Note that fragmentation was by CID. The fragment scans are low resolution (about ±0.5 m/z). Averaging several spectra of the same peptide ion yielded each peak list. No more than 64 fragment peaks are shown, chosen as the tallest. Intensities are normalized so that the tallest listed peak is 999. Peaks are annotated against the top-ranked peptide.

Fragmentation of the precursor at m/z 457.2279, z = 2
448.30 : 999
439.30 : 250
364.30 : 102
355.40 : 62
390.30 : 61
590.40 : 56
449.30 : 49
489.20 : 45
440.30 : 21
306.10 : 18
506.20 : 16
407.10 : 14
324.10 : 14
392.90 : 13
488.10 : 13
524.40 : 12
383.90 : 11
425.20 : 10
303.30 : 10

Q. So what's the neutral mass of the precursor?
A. Using (m/z − 1.00728) × 2, the mass is 912.441 Da.

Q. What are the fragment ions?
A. y4 = 390.30; y5 = 489.20; y6 = 590.40; y7++ = 364.30; y7-H2O++ = 355.40; precursor-H2O++ = 448.30

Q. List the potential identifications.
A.
1) EGHTVSGAR (very strong)